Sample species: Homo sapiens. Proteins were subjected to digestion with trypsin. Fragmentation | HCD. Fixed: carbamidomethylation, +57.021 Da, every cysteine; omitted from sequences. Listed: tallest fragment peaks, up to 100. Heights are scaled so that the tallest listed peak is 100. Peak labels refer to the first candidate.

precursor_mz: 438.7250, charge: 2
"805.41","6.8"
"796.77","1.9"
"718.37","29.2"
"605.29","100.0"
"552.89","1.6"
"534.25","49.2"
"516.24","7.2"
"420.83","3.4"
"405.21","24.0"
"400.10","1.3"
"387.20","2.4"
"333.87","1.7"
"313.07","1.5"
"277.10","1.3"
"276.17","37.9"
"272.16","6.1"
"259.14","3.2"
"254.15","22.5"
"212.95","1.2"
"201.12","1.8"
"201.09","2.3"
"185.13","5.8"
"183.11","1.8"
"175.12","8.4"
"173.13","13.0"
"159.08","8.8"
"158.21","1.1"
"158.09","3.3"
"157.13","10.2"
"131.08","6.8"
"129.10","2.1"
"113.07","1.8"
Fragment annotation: y1 at 175.12 | y2 at 276.17 | y3 at 405.21 | y4 at 534.25 | y5 at 605.29 | y6 at 718.37 | y7 at 805.41 | b2 at 159.08 | b3 at 272.16 | y1-NH3 at 158.09 | y2-NH3 at 259.14 | y3-H2O at 387.20 | y4-H2O at 516.24 | b3-H2O at 254.15 | a2 at 131.08 | internal LA-CO at 157.13 | internal SL-CO at 173.13 | internal SL-H2O at 183.11 | internal LA at 185.13 | internal AE at 201.09 | internal SL at 201.12
Assignment: ASLAEETR
Conf.: 0.99
Modifications: none; Theoretical neutral mass: 875.4349 Da; Matched intensity: 95%; From protein: Bone morphogenetic protein 5 (BMP5, P22003); Protein positions: 103-110; Neutral mass: 875.435 Da